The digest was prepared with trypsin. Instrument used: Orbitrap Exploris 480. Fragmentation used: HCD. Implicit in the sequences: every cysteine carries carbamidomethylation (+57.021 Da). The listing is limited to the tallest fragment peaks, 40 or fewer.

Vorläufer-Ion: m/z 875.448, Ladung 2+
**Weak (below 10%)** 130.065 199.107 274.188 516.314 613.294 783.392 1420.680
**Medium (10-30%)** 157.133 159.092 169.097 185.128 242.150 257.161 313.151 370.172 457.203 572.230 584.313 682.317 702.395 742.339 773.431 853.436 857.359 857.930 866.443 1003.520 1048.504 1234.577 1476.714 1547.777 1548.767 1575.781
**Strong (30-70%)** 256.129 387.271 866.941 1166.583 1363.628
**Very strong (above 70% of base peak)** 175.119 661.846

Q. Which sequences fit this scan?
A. LAGADRYETAWEIVR, probability 0.99

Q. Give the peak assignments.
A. y10++ 661.85, y1 175.12, p-NH3++ 866.94, b12 1363.63, y9 1166.58, y3 387.27, p-H2O++ 866.44, b10 1048.50, y8 1003.52, y2-NH3 257.16, immonium W 159.09, b14 1575.78, b12++ 682.32, a14 13C 1548.77, a2 157.13, b11 1234.58, b13 1476.71, y6 773.43, b6 584.31, a14 1547.78, b2 185.13, y5 702.40, b3 242.15, y11-NH3 1420.68, y2 274.19, y4 516.31, y13++ 783.39

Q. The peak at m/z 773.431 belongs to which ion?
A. The signal at m/z 773.431 is annotated y6: the last 6 residues (AWEIVR), charge 1+.